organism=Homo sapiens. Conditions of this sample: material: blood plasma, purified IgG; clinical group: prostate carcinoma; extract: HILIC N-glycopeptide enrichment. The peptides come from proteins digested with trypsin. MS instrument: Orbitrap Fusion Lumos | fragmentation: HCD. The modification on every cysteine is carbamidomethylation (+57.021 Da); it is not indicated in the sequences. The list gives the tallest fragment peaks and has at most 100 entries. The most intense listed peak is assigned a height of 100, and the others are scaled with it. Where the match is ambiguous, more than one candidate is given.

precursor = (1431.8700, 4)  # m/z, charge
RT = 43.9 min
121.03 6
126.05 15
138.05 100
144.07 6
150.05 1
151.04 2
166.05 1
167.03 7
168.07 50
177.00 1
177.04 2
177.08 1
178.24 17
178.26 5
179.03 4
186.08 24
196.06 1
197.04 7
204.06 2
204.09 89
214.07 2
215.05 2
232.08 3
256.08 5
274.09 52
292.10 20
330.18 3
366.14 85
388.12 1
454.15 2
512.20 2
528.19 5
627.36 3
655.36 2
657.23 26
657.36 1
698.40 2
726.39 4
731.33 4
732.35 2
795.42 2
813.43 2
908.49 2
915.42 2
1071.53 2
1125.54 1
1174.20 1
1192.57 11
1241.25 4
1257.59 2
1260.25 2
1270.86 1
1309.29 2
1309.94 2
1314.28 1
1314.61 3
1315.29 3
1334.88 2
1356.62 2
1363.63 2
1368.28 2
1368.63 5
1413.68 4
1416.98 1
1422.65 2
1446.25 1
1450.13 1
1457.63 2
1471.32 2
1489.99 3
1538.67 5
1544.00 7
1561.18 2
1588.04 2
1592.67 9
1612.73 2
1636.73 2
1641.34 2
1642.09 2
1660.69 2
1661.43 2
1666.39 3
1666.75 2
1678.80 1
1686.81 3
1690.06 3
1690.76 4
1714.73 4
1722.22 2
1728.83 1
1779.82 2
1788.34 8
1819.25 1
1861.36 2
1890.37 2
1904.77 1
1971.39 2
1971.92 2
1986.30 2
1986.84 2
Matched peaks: 731.33 -> y(6), 915.42 -> y(8), 1071.53 -> y(9), 1257.59 -> y(10), 1413.68 -> y(12), 655.36 -> b(6), 726.39 -> b(7), 813.43 -> b(8), 330.18 -> b(3)-18, 795.42 -> b(8)-18, 908.49 -> b(9)-18, 627.36 -> a(6), 698.40 -> a(7), 138.05 -> HexNAc fragment, 144.07 -> HexNAc fragment, 168.07 -> HexNAc-2H2O, 186.08 -> HexNAc-H2O, 204.09 -> HexNAc, 274.09 -> NeuAc-H2O, 292.10 -> NeuAc, 366.14 -> HexHexNAc, 512.20 -> HexHexNAcFuc, 528.19 -> Hex2HexNAc, 657.23 -> HexHexNAcNeuAc, 1192.57 -> Y1^3, 1241.25 -> Y1+Fuc^3, 1260.25 -> Y2^3, 1314.28 -> Y3^3, 1368.28 -> Y4^3, 1686.81 -> Y0^2, 1788.34 -> Y1^2, 1861.36 -> Y1+Fuc^2, 1314.61 -> Y3^3 M+1
Best hit: FSLLGHASISCTVEN(+2350.83)ETIGVWRPSPPTCEK via the M+1 peak
Match confidence: 0.90
Other candidates: none close
Modified residues: an N-glycan of composition HexNAc4Hex5Fuc1NeuAc2 on N15 | Theoretical neutral mass: 5722.4582 Da | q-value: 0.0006 | Protein match: C4b-binding protein alpha chain (C4BPA, P04003) | Observed mass: 5723.451 Da (M+1 peak)